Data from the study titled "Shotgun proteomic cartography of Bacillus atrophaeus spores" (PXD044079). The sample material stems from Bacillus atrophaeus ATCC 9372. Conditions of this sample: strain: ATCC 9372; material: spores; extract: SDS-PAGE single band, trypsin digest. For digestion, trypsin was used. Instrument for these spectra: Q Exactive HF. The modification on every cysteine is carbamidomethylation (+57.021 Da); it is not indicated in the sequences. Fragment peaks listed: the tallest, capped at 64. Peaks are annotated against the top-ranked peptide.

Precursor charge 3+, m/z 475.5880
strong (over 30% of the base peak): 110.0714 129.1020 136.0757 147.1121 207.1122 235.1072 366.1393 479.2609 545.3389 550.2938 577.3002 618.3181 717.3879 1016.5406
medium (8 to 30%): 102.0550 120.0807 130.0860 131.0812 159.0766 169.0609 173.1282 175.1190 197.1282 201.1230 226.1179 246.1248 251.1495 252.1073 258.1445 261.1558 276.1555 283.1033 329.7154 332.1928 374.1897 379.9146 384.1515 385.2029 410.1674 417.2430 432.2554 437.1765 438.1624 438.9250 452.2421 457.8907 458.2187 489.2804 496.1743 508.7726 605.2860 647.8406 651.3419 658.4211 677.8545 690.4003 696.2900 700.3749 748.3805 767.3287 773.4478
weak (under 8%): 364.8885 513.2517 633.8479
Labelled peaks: 147.1121 = y(1)+, 276.1555 = y(2)+, 432.2554 = y(3)+, 545.3389 = y(4)+, 658.4211 = y(5)+, 329.7154 = y(5)++, 773.4478 = y(6)+, 1016.5406 = y(8)+, 508.7726 = y(8)++, 577.3002 = y(9)++, 385.2029 = y(9)+++, 633.8479 = y(10)++, 159.0766 = b(2)+, 767.3287 = b(7)+, 129.1020 = y(1)-H2O+, 130.0860 = y(1)-NH3+, 258.1445 = y(2)-H2O+, 131.0812 = a(2)+, 496.1743 = int(HNED), 102.0550 = Imm-E, 110.0714 = Imm-H
Interpretation: ASLHNEDLIREK
Estimated probability: 99%
Error: +0.2 ppm
Matched intensity: 34%
Bond coverage: 9 of 11
Protein: DNA ligase (ligA, A0ABN3Z7M8)
Residues: 352-363
Taxon: Bacillus atrophaeus
Precursor neutral mass: 1423.742 Da
Residues the ladder does not order: A1-S2, N5-E6